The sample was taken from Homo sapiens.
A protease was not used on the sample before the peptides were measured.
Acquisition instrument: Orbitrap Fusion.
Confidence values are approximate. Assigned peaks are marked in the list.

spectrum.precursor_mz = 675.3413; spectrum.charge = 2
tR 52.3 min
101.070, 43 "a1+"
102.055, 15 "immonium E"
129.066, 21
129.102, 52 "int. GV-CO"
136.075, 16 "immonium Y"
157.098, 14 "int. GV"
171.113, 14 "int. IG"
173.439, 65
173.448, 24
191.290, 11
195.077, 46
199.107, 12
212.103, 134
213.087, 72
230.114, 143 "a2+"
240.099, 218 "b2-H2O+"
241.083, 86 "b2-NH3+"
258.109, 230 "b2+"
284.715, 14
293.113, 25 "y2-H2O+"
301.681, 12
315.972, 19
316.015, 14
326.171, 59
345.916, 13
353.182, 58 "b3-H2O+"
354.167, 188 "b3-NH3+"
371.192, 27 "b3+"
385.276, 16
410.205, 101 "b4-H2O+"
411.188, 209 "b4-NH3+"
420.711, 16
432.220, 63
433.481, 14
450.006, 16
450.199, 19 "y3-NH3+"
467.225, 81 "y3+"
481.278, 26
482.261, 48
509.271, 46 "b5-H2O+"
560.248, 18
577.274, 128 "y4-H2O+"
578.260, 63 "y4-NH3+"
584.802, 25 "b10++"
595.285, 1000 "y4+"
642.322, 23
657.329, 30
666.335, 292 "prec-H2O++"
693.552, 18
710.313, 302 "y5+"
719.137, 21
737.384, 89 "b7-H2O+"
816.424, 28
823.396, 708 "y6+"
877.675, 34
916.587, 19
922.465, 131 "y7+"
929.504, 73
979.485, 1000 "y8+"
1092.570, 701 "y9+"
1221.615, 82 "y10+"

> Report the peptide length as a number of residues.
Peptide length = 11 residues.

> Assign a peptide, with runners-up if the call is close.
QEIGVLDQREY
Posterior probability: 99%

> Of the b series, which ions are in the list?
b2, b3 and b10.

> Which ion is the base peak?
m/z 979.485 = y8+; the last 8 residues (GVLDQREY), charge 1+.